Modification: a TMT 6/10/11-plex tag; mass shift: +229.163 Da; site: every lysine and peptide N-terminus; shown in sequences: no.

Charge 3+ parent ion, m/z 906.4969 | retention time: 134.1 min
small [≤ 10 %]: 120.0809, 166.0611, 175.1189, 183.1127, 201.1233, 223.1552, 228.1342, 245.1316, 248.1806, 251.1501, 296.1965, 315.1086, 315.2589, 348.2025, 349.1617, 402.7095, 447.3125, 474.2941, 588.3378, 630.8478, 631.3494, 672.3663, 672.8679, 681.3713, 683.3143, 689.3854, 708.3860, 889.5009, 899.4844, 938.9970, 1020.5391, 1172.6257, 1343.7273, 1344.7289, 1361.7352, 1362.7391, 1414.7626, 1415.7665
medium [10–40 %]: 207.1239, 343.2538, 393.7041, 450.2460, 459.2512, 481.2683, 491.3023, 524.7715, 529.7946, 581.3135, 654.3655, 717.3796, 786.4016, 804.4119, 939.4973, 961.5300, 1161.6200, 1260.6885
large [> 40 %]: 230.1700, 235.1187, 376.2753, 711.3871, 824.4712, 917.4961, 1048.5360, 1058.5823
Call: IMNESLMLVTALNPHIGYDK
Probability: 99%
Theoretical neutral mass: 2716.4698 Da | Intensity explained: 85% | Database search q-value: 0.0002
Ion assignments: 711.3871: y4 | 1048.5360: b7 | 917.4961: b6 | 824.4712: y5 | 376.2753: y1 | 230.1700: intact tag | 235.1187: PH internal | 1058.5823: y7 | 1161.6200: b8 | 804.4119: b5 | 961.5300: y6 | 1260.6885: b9 | 786.4016: b5-H2O | 717.3796: b4 | 207.1239: PH-CO internal | 343.2538: b1 | 654.3655: y3 | 491.3023: y2 | 481.2683: y6(2+) | 529.7946: y7(2+) | 315.2589: a1 | 474.2941: b2 | 223.1552: HI-CO internal | 889.5009: a6 | 899.4844: b6-H2O | 588.3378: b3 | 1362.7391: b10+i | 251.1501: HI internal | 183.1127: SL-H2O internal | 938.9970: b15-NH3(2+) | 1172.6257: y8 | 1361.7352: b10 | 201.1233: SL internal | 1344.7289: b10-H2O+i | 683.3143: PHIGYD internal | 348.2025: PHI internal | 1415.7665: b11-H2O+i | 1414.7626: b11-H2O | 245.1316: LM internal | 689.3854: a4 | 1343.7273: b10-H2O | 228.1342: LN internal | 1020.5391: a7 | 349.1617: NPH internal

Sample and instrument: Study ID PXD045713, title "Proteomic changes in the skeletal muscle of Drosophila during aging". Sample origin: Drosophila melanogaster. Conditions of this sample: run type: fraction series; strain: w1118; material: thorax (skeletal muscle), male; mixed conditions: age 1 week and 8 weeks; fraction: 11. The proteins had been digested by trypsin. How were the spectra acquired? On Orbitrap Fusion, using HCD.